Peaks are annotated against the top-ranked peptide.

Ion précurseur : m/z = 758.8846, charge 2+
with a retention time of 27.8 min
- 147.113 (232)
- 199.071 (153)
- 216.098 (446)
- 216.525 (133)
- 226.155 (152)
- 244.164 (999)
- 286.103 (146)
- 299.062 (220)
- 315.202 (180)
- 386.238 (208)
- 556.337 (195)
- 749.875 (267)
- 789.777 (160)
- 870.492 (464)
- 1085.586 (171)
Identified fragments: 147.113 (y1 +K); 244.164 (y2 +P); 315.202 (y3 +A); 386.238 (y4 +A); 556.337 (y6 +AV); 870.492 (y9 +SQV); 1085.586 (y11 +SQ); 216.098 (b2 +QS); 226.155 (y2-H2O); 199.071 (b2-NH3); 286.103 (b3-NH3); 749.875 (p-H2O++)
Matches:
1. QSSESQSQVAVAAPK [99%]
Modifications: none
Formula: C62H105N19O25
Calculated mass: 1515.7529 Da
Mass error: +1.2 ppm
Share of listed intensity explained: 88%
Cleavages seen: 8 of 14
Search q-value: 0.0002
Order not fixed by the main ion series: Q1-S2, S3-E4, S5-Q6, S7-V9, A10-V11

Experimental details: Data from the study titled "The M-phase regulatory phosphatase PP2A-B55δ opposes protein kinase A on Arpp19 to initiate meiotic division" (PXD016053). organism=Xenopus laevis. Protein digestion was performed with trypsin. Instrument: Q Exactive Plus.